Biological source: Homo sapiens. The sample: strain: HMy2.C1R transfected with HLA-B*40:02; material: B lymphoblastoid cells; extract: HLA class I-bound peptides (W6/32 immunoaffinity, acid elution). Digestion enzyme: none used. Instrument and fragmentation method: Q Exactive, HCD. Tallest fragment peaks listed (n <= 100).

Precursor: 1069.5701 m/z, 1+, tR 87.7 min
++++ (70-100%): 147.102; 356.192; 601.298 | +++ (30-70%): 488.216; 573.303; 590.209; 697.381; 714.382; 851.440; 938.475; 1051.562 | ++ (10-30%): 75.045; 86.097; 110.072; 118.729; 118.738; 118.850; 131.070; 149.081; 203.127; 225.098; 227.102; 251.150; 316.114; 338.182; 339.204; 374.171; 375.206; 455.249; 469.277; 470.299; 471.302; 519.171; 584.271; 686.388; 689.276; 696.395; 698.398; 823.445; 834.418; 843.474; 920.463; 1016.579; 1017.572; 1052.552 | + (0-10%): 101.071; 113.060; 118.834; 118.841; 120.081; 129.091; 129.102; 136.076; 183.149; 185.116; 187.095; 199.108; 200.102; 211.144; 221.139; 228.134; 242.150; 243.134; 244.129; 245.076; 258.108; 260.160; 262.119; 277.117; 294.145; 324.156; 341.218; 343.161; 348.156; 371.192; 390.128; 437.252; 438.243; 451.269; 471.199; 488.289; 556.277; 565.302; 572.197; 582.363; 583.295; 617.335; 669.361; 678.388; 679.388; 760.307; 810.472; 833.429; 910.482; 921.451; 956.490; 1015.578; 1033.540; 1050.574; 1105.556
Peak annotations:
356.192,y3 +HSL
469.277,y4 +I
582.363,y5 +L
843.474,y7 +FN
227.102,b2 +PE
374.171,b3 +F
488.216,b4 +N
601.298,b5 +L
714.382,b6 +I
851.440,b7 +H
938.475,b8 +S
338.182,y3-H2O
451.269,y4-H2O
678.388,y6-H2O
584.271,b5-NH3
833.429,b7-H2O
834.418,b7-NH3
920.463,b8-H2O
921.451,b8-NH3
199.108,a2
573.303,a5
686.388,a6
823.445,a7
910.482,a8
1051.562,precursor-H2O
1052.552,precursor-NH3
225.098,internal-HS
228.134,internal-NL
251.150,internal-IH
262.119,internal-FN
277.117,internal-EF
341.218,internal-NLI
375.206,internal-FNL
488.289,internal-FNLI
86.097,immonium L/I
110.072,immonium H
120.081,immonium F
Peptide matches:
- PEFNLIHSL 99%
Modified residues: none
Molecular formula: C50H76N12O14
Precursor mass error: +2.3 ppm
Share of listed intensity explained: 51%
Backbone bonds with an ion: 7 of 8
Species: Homo sapiens
Observed mass: 1068.563 Da
Residues the ladder does not order: P1-E2